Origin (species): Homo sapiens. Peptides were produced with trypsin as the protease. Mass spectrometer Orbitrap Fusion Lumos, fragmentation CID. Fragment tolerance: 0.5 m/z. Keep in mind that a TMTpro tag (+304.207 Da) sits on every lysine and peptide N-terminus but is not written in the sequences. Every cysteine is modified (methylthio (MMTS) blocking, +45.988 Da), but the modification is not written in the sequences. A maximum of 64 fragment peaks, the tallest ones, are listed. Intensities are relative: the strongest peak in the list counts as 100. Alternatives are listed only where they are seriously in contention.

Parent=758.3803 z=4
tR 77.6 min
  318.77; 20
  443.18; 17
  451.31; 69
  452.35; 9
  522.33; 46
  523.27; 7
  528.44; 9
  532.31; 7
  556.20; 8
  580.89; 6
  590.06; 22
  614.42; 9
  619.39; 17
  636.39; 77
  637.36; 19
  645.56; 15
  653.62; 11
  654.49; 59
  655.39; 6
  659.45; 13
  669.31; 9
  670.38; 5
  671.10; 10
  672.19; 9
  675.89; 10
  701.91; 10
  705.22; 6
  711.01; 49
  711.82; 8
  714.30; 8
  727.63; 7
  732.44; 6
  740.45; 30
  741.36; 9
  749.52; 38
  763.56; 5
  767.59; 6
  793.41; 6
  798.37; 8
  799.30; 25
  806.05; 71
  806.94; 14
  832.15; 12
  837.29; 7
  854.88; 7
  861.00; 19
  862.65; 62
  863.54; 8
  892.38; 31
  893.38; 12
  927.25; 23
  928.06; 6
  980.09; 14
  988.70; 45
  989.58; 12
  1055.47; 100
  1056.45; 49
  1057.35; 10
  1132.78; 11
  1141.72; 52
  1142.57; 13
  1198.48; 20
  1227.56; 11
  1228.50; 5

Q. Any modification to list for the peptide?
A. None to report.

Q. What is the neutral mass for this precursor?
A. Neutral mass = 4 × (m/z − 1.00728) = 3029.492 Da.

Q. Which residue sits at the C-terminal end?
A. K = lysine.

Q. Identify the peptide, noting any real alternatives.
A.
1. VEEDDYPSEELLEDENAINAK: very strong

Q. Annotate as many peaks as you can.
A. {"318.77": "y3++", "451.31": "y1", "452.35": "y1 iso1", "522.33": "y2", "523.27": "y2 iso1", "532.31": "y7++", "590.06": "y8++", "619.39": "y3-NH3", "636.39": "y3", "637.36": "y3 iso1", "654.49": "y9++", "701.91": "y10-H2O++", "711.01": "y10++", "732.44": "y4-NH3", "740.45": "b10-H2O++", "749.52": "y4", "767.59": "y11++", "806.05": "b11++", "832.15": "y12++", "862.65": "b12++", "892.38": "b5", "893.38": "b5 iso1", "927.25": "b13++", "988.70": "y15++", "1055.47": "b6", "1056.45": "b6 iso1", "1141.72": "b17++", "1198.48": "b18++"}

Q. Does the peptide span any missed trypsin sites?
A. None were missed.

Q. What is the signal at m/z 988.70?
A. Identity of m/z 988.70: y15++ - the last 15 residues (PSEELLEDENAINAK), charge 2+.

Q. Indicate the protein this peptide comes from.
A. Transport and Golgi organization protein 1 homolog (MIA3, Q5JRA6), residues 720 to 740.